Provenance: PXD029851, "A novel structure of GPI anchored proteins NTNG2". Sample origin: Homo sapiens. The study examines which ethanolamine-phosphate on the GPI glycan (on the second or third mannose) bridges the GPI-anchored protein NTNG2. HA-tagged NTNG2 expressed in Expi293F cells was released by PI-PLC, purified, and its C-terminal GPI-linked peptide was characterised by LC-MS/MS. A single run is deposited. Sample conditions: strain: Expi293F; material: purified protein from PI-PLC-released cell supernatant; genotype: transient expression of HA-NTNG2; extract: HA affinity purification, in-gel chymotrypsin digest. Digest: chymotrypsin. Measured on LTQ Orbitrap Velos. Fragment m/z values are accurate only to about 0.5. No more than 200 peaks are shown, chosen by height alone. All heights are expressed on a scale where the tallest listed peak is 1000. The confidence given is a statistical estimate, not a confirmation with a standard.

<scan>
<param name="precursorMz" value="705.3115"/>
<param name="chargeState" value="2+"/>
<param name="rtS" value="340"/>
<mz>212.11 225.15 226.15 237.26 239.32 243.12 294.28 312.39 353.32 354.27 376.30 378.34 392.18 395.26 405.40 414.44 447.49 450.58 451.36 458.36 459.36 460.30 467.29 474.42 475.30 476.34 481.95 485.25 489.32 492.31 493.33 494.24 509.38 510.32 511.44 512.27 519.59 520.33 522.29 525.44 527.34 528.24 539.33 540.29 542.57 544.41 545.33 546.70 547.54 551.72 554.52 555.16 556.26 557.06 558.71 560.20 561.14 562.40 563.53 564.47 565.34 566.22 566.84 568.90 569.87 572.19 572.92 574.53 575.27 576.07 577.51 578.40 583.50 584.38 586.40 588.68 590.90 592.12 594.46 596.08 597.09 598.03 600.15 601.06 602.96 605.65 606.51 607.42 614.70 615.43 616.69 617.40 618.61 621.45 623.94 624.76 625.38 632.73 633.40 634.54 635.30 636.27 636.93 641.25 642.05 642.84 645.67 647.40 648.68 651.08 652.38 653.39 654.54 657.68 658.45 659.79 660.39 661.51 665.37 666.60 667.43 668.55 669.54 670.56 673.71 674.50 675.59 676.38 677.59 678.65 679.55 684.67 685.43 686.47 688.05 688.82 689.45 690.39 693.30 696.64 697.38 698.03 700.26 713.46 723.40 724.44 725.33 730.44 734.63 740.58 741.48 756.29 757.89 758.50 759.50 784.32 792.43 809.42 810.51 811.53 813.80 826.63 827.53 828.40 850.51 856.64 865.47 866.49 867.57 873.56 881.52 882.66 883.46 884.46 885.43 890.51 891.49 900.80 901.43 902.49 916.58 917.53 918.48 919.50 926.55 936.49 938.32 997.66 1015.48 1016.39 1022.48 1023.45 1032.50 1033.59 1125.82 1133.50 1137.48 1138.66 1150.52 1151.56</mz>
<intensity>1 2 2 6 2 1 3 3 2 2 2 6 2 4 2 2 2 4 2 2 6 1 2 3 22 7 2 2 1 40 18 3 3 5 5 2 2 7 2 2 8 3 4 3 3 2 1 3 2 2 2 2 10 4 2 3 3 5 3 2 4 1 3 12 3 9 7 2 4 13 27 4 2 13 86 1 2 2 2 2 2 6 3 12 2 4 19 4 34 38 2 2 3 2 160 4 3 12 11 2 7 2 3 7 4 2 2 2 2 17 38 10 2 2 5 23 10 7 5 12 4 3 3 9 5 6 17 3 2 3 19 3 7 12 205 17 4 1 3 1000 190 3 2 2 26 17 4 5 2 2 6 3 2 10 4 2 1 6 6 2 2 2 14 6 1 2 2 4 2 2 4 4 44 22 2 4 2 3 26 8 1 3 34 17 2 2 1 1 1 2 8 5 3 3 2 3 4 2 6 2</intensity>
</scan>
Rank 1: QNQRC(cam)AC(cam)PRGY
Est. probability: 0.99
Runners-up: n/a
PTMs: carbamidomethylation on C5 and carbamidomethylation on C7; Chemical formula: C55H88N22O18S2; Error: -0.3 ppm; Intensity explained: 49%; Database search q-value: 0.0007; Source protein: Netrin-G2 (NTNG2, Q96CW9); Species: Homo sapiens; Residues the ladder does not order: Q1-R4, P8-R9, G10-Y11
Assignments: y4-NH3 475.30; y4-NH3 isotope 476.34; y4 492.31; b9++ 586.40; y5 652.38; y5 isotope 653.39; prec-H2O++ 696.64; y6 723.40; y7 883.46; y7 isotope 884.46; b7-NH3 901.43; b7-NH3 isotope 902.49; b7 918.48; b7 isotope 919.50